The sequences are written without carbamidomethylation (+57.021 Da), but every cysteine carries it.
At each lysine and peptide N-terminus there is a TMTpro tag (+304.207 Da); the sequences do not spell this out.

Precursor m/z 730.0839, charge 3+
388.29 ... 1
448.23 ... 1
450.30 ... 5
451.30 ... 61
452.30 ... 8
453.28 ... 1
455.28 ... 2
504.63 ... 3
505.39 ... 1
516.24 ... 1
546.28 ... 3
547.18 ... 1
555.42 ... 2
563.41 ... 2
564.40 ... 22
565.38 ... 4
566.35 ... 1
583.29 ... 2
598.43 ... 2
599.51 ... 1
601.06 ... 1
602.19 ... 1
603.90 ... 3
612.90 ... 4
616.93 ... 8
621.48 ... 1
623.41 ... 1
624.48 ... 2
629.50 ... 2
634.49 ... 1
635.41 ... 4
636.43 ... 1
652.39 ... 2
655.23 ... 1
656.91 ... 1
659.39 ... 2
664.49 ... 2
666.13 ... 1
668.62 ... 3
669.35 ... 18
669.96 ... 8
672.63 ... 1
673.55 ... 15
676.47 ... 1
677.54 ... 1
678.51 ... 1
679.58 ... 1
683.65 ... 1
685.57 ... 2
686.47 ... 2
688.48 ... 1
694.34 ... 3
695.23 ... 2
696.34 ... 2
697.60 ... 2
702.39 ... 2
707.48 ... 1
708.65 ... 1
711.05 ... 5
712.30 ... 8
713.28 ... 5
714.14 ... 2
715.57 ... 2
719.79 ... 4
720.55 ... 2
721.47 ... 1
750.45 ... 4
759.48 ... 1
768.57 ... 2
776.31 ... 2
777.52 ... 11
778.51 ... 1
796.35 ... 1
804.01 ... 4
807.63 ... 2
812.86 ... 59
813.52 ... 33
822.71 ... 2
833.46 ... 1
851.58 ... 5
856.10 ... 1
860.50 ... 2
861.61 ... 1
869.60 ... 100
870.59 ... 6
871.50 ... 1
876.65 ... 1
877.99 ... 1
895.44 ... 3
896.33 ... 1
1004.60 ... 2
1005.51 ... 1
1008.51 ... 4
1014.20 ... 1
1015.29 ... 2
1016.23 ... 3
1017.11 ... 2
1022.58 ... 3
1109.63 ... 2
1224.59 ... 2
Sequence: SFEQVLTDITDAIK (almost certain, 99%)
Mods: only the fixed ones | Molecular formula: C86[13C]14H164N18[15N]4O31 | Precursor mass error: +0.7 ppm | Backbone bonds with an ion: 9 of 13 | Protein's organism: Homo sapiens | Neutral mass: 2187.230 Da
Explained peaks:
451.30	y1
564.40	y2
635.41	y3
750.45	y4
851.58	y5
895.44	b5
1008.51	b6
555.42	b7++
612.90	b8++
669.35	b9++
719.79	b10++
777.52	b11++
812.86	b12++
869.60	b13++
603.90	b8-H2O++
804.01	b12-H2O++
860.50	b13-H2O++
452.30	y1 13C
565.38	y2 13C
636.43	y3 13C
896.33	b5 13C

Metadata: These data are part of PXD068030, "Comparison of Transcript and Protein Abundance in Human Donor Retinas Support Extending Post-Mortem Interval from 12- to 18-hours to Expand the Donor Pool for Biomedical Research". The specimen is from Homo sapiens. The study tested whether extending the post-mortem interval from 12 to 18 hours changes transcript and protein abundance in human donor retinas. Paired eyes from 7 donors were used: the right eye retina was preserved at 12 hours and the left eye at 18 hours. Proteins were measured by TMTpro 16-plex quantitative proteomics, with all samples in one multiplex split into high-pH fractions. Experimental condition: material: retina (macular punch inferior to fovea); mixed in multiplex: post-mortem interval 12 h and 18 h, 7 donors; fraction: high pH fraction 31% acetonitrile. The proteins had been digested by trypsin. For these measurements the instrument was Orbitrap Eclipse and fragmentation was done by CID. Fragment m/z values are accurate only to about 0.5.